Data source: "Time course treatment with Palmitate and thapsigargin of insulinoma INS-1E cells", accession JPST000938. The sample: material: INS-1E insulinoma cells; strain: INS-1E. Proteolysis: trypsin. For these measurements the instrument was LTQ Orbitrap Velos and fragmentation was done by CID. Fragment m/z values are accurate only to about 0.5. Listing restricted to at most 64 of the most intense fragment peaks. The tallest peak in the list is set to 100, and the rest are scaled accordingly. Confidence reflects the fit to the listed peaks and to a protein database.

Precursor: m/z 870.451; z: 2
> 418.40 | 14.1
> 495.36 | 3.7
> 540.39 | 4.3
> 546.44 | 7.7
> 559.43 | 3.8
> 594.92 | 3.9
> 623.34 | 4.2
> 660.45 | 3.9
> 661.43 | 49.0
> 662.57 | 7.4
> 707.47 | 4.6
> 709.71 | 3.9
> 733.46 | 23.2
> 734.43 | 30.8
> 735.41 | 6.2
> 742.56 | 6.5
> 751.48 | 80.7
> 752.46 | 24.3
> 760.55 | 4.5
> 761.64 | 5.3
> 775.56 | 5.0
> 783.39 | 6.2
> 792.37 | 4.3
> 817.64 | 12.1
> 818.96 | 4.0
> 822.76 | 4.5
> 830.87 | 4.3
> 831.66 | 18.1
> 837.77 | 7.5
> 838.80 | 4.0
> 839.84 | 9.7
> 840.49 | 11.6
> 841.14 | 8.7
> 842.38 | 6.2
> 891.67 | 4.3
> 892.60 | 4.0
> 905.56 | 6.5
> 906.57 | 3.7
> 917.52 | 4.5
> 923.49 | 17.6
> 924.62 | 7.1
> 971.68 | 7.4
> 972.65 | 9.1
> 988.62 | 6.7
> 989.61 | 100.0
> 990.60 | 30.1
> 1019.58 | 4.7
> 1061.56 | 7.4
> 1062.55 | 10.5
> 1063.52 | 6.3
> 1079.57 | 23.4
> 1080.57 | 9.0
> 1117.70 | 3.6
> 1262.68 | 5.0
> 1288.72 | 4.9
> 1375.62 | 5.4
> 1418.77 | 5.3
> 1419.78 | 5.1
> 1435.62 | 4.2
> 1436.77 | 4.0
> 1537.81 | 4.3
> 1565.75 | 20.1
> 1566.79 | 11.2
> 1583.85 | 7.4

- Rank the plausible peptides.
  1. (+304.21)-IQDRGDQAFTER: confident

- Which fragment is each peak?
  418.40 (b1), 540.39 (y9^2), 546.44 (b2), 623.34 (y5), 661.43 (b3), 662.57 (b3 13C), 733.46 (y6-H2O), 734.43 (y6-NH3), 735.41 (y6-NH3 13C), 751.48 (y6), 752.46 (y6 13C), 817.64 (b4), 905.56 (y8-H2O), 906.57 (y8-H2O 13C), 923.49 (y8), 924.62 (y8 13C), 971.68 (b6-H2O), 972.65 (b6-NH3), 989.61 (b6), 990.60 (b6 13C), 1061.56 (y9-H2O), 1062.55 (y9-NH3), 1063.52 (y9-NH3 13C), 1079.57 (y9), 1080.57 (y9 13C), 1117.70 (b7), 1418.77 (b10-H2O), 1436.77 (b10), 1537.81 (a11), 1565.75 (b11), 1566.79 (b11 13C)

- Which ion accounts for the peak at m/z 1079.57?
  Peak m/z 1079.57 -> y9: the last 9 residues (RGDQAFTER), charge 1+.

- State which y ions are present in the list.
  y5, y6, y8 and y9.

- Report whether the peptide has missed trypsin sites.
  Missed sites: 1, after R4.